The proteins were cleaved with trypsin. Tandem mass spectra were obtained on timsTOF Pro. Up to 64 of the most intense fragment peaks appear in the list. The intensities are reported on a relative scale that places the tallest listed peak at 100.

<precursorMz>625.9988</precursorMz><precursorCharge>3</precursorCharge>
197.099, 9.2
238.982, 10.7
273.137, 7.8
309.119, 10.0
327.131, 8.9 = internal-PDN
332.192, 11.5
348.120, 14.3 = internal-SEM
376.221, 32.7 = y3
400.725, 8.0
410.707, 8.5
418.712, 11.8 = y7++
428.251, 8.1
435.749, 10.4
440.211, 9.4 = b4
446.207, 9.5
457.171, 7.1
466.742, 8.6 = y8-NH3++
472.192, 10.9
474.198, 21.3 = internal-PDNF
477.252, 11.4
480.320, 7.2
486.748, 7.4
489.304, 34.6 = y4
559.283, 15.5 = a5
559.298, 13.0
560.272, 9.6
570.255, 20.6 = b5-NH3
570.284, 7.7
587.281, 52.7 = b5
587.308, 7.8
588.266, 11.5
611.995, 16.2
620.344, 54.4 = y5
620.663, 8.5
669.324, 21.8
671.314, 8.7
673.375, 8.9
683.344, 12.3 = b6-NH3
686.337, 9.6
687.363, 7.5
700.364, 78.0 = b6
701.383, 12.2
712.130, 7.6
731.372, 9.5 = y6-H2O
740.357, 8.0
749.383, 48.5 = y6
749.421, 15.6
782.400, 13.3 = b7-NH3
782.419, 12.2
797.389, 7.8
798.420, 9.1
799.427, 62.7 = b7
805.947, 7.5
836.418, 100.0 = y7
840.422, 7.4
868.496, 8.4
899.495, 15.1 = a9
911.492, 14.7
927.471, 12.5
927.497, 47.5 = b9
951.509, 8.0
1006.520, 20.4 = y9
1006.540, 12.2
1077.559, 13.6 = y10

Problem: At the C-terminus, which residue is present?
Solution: Lysine (K)

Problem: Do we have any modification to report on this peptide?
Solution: No.

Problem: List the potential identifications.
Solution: LPDNFLVAGLSEMITQK
Confidence: 0.99

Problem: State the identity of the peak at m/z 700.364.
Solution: You are looking at b6 at m/z 700.364, which corresponds to the first 6 residues (LPDNFL), charge 1+.

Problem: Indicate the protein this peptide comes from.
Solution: Uncharacterized protein (EDS130_LOCUS22963, A0A814T7F6, Adineta ricciae), residues 673 to 689 (other genes whose proteins hold it: 8).

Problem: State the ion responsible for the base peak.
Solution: The m/z 836.418 peak is y7, meaning the last 7 residues (SEMITQK), charge 1+.

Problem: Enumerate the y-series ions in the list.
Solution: y3, y4, y5, y6, y7, y9 and y10.